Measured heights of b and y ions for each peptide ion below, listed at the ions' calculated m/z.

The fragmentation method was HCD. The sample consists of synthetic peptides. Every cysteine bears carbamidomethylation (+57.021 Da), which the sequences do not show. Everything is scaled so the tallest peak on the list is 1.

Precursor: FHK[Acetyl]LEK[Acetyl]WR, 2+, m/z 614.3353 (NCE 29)
175.119 (0.07) y1
285.135 (0.77) b2
361.198 (0.04) y2
455.240 (0.33) b3
472.272 (0.02) y6++
531.304 (0.09) y3
540.801 (0.76) y7++
568.324 (0.06) b4
660.346 (0.20) y4
697.367 (0.02) b5
773.430 (0.51) y5
867.472 (0.03) b6
943.536 (1.00) y6
1053.552 (0.02) b7

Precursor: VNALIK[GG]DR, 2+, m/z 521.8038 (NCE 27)
175.119 (0.08) y1
214.119 (0.45) b2
285.156 (0.58) b3
290.146 (0.08) y2
323.188 (0.04) y4++
379.730 (0.06) y5++
398.240 (0.16) b4
415.248 (0.10) y6++
472.270 (0.13) y7++
511.324 (0.04) b5
532.284 (0.59) y3
645.368 (1.00) y4
753.462 (0.02) b6
758.452 (0.54) y5
829.489 (0.78) y6
868.489 (0.02) b7
943.532 (0.17) y7

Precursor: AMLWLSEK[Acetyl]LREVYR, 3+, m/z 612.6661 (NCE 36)
175.119 (0.12) y1
203.085 (0.29) b2
316.169 (0.06) b3
338.182 (0.03) y2
418.243 (0.01) y6++
437.251 (0.05) y3
502.248 (0.03) b4
503.296 (0.09) y7++
566.293 (0.04) y4
567.817 (0.06) y8++
611.333 (0.50) y9++
667.875 (0.97) y10++
760.915 (1.00) y11++
817.457 (0.56) y12++
882.977 (0.02) y13++